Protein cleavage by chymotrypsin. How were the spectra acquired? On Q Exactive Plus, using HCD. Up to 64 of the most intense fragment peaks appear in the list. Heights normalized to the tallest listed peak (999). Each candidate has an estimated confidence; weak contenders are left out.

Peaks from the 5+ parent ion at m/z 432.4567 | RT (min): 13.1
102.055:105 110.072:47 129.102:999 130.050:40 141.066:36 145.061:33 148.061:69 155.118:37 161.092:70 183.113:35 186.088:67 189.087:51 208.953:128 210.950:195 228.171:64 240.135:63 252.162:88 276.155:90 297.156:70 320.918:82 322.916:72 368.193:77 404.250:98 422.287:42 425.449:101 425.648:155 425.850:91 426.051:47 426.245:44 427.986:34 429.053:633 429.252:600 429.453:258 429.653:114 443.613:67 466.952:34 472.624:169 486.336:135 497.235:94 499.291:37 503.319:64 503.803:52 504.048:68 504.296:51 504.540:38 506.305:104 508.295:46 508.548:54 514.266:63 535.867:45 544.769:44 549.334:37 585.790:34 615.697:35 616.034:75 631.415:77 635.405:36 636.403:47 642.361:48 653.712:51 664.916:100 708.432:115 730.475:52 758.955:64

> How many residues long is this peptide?
20 amino acid residues.

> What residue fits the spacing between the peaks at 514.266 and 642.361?
The distance between the peaks is 128.095, which fits the residue mass of lysine (K), 128.095.

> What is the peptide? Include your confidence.
KANAEKTSGSNVKIVKVKKE
Match confidence: 99%
Also possible: none close

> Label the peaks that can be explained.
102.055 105 E immonium
110.072 47 n/a
129.102 999 n/a
130.050 40 y1-H2O
141.066 36 n/a
145.061 33 n/a
148.061 69 y1
155.118 37 n/a
161.092 70 n/a
183.113 35 b2-NH3
186.088 67 n/a
189.087 51 n/a
208.953 128 n/a
210.950 195 n/a
228.171 64 n/a
240.135 63 n/a
252.162 88 y4^2
276.155 90 y2
297.156 70 b3-NH3
320.918 82 n/a
322.916 72 n/a
368.193 77 b4-NH3
404.250 98 y3
422.287 42 y7^2
425.449 101 n/a
425.648 155 n/a
425.850 91 n/a
426.051 47 n/a
426.245 44 n/a
427.986 34 n/a
429.053 633 prec-NH3^5
429.252 600 prec-NH3^5+i
429.453 258 prec-NH3^5+2i
429.653 114 prec-NH3^5+3i
443.613 67 y12^3
466.952 34 n/a
472.624 169 y13^3
486.336 135 y8^2
497.235 94 b5-NH3
499.291 37 n/a
503.319 64 y4
503.803 52 n/a
504.048 68 n/a
504.296 51 n/a
504.540 38 n/a
506.305 104 y14^3
508.295 46 n/a
508.548 54 n/a
514.266 63 b5
535.867 45 y9^2
544.769 44 b11^2
549.334 37 n/a
585.790 34 b12-NH3^2
615.697 35 y17^3
616.034 75 y17^3+i
631.415 77 y5
635.405 36 n/a
636.403 47 y11^2
642.361 48 b6
653.712 51 y18^3
664.916 100 y12^2
708.432 115 y13^2
730.475 52 y6
758.955 64 y14^2

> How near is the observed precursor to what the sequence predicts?
Error -0.5 ppm vs. calculated m/z 432.4569.

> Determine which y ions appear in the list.
y1, y2, y3, y4, y5, y6, y7, y8, y9, y11, y12, y13, y14, y17 and y18.

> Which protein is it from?
ATP synthase F(1) complex subunit epsilon, mitochondrial (ATP5F1E, P56381), residues 32 to 51.

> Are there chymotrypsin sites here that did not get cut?
Zero missed sites.